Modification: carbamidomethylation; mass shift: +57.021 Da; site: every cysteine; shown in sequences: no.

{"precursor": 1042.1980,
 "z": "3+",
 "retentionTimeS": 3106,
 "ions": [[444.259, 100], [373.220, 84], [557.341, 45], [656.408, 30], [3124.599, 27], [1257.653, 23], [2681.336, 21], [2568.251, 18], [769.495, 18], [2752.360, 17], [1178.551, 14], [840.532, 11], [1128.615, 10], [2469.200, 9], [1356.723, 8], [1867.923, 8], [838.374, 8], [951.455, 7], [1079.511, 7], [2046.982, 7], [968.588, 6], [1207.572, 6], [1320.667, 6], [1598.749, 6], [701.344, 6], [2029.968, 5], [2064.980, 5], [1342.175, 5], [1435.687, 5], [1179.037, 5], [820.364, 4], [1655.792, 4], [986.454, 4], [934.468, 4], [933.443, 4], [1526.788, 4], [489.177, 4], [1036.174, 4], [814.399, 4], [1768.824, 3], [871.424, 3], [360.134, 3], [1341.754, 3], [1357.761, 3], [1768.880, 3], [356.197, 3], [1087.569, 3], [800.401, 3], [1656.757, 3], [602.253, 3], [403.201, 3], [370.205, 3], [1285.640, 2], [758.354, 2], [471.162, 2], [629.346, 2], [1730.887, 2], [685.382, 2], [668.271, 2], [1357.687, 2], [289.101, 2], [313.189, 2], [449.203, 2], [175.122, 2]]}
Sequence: TATFCSGILQQLDYGLVECQALVLAPTR
ID confidence: 70%
Next best: TATFCSGILQQLDYAVVECQALVLAPTR (prob. 25%)
Observed mass: 3123.572 Da
Peak labels, assuming the first:
175.122	y1
373.220	y3
444.259	y4
557.341	y5
656.408	y6
769.495	y7
840.532	y8
968.588	y9
1128.615	y10
1257.653	y11
629.346	y11²⁺
1356.723	y12
1087.569	y19²⁺
668.271	b6
838.374	b8
951.455	b9
1079.511	b10
1207.572	b11
1320.667	b12
1435.687	b13
1598.749	b14
1655.792	b15
1768.880	b16
1867.923	b17
2469.200	b22
2568.251	b23
2681.336	b24
2752.360	b25
356.197	y3-NH3
403.201	b4-H2O
820.364	b8-H2O
933.443	b9-H2O
3124.599	p
313.189	int(QAL)
360.134	int(CQA)
449.203	int(LDYG)
489.177	int(ECQA)

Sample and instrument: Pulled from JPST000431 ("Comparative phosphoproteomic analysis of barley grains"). Embryos isolated from barley seeds; protein extraction, trypsin digestion, phosphopeptide enrichment by HAMMOC (hydroxy acid-modified metal oxide chromatography); LC-MS/MS on a TripleTOF 5600. Recorded for this sample: organism: Hordeum vulgare; material: seed embryo; extract: phosphopeptide enrichment (HAMMOC). Protease used: trypsin. Recorded on TripleTOF 5600.